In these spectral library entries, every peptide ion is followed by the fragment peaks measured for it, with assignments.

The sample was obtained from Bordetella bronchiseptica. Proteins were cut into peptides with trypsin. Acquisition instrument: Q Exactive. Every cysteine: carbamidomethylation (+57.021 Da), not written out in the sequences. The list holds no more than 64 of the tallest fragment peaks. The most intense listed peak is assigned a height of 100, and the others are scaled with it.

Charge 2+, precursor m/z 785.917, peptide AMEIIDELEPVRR
101.071 6
102.055 10 immonium E
104.378 5
110.072 21
112.087 14 immonium R-NH3
115.087 5
116.071 5
120.081 22
127.087 33
129.102 19
130.087 5
136.076 15
147.113 6
158.093 5 y1-NH3
169.133 6 internal-PV-CO
173.092 5
175.090 56 a2
175.119 84 y1
183.150 7
197.128 9 internal-PV
203.085 78 b2
211.143 4
215.138 16 internal-EI-CO
229.118 7 internal-ID
235.107 13
243.133 11 internal-EI
261.090 8 internal-ME
304.132 5 a3
332.127 100 b3
353.228 8 internal-PVR
371.239 7
417.218 14 a4
440.753 6 y7-H2O++
445.211 26 b4
449.759 39 y7++
471.248 6 internal-EIID
510.317 19 y4-NH3
527.341 36 y4
558.299 6 b5
563.814 7 y9++
620.360 13 y10++
639.358 10 y5-NH3
656.384 6 y5
673.322 5 b6
684.879 6 y11++
724.404 6
742.411 5
752.441 6 y6-NH3
769.474 12 y6
802.370 5 b7
881.484 9 y7-NH3
898.514 12 y7
953.504 8
970.516 5
971.511 6
996.510 22 y8-NH3
1013.544 13 y8
1066.588 7
1109.595 23 y9-NH3
1126.616 11 y9
1222.679 6 y10-NH3
1368.736 5 y11
1396.710 9 b12
1414.729 10
Certainty: 0.99

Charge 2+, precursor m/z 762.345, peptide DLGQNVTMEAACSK
101.072 27 immonium Q
102.055 7 immonium E
104.442 11
104.450 16
110.072 44
120.081 43
125.587 7
129.103 51 y1-H2O
130.087 22 y1-NH3
133.042 9 immonium C(cam)
136.076 20
141.066 7
141.103 10
143.117 7
147.113 32 y1
155.082 7
158.092 7 internal-GQ-CO
161.074 7
167.081 8
169.060 15
169.096 7
175.119 37
183.113 9
185.055 7
186.088 34 internal-GQ
186.124 8 internal-NV-CO
189.071 7
191.119 8
201.124 100 a2
204.135 8
212.103 13
213.161 7
214.119 11 internal-NV
226.081 9
226.118 7
228.134 7
229.119 57 b2
234.145 17 y2
240.135 7
243.110 8 internal-QN
251.102 12
258.144 7 a3
261.091 7 internal-ME
283.104 13
286.140 15 b3
300.129 16 internal-GQN
303.168 9
345.140 7
394.177 40 y3
414.198 7 b4
417.778 12
465.211 26 y4
466.202 8
474.277 8
536.247 28 y5
665.294 21 y6
796.335 32 y7
897.377 65 y8
978.451 6 y9-H2O
996.447 15 y9
1015.432 8
1093.471 15 y10-NH3
1106.549 9
1110.492 31 y10
Certainty: 0.99

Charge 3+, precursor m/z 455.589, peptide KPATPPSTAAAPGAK
100.076 5
101.108 4 a1
110.072 5
115.087 7 internal-AA-CO
127.087 4 internal-PG-CO
129.103 41 y1-H2O
130.087 10 y1-NH3
141.103 8 internal-PA-CO
143.082 5 internal-AA
145.098 17 internal-AT-CO
147.113 15 y1
155.082 20 internal-PG
169.098 15 internal-PA
171.113 4 internal-TP-CO
173.093 12 internal-AT
181.097 4 internal-TP-H2O
185.092 3 internal-PS
189.088 5 internal-ST
195.113 3 internal-PP
199.073 5
199.108 5 internal-TP
200.141 3 y2-H2O
204.135 6
209.093 4
218.151 11 y2
226.119 19 internal-APG
226.156 4 b2
234.153 4
244.129 5 internal-TAA
252.135 5 internal-PAT-H2O
264.135 5
270.146 11 internal-PAT
275.171 13 y3
279.181 4 b3-H2O
297.157 5 internal-AAPG
315.168 4 internal-TAAA
323.171 4
347.173 3
354.215 9 y4-H2O
365.183 5
372.225 100 y4
372.706 4
380.230 16 b4-H2O
381.224 4
398.241 42 b4
443.263 19 y5
451.266 6
466.253 4
475.262 4 y11-H2O++
477.281 7 b5-H2O
495.295 15 b5
514.301 33 y6
585.336 20 y7
593.296 6
661.367 7 b7-H2O
673.350 3
679.383 5 b7
686.386 8 y8
720.365 5
736.391 5
737.390 7
762.414 6 b8-H2O
773.414 7 y9
834.454 5
Certainty: 0.99

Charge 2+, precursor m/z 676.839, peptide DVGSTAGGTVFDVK
101.071 19
102.056 6
104.053 17
104.406 19
104.446 6
109.780 6
110.071 20
110.233 7
110.839 7
120.081 34 immonium F
127.086 9
129.102 47 y1-H2O
130.064 10
130.086 16 y1-NH3
136.068 7
136.076 78
142.086 14
143.081 22
143.118 19
147.112 34 y1
155.081 13
157.096 8
159.090 7
171.076 9
171.112 12
173.092 7
173.128 9
175.119 27
181.096 7
183.148 11
187.108 100 a2
191.084 15
201.105 7
201.123 16
210.088 10
215.102 41 b2
219.079 8
226.116 9
228.097 11
246.180 15 y2
251.101 26
272.124 17 b3
279.097 11
288.335 7
294.183 8
314.136 8
361.207 13 y3
417.628 14
462.751 7
508.276 18 y4
521.500 9
583.288 8
822.432 25 y8
868.483 13
893.471 21 y9
921.424 17
1070.570 7
1138.571 11 y12
1151.557 7
1197.264 8
1307.761 8
Certainty: 0.99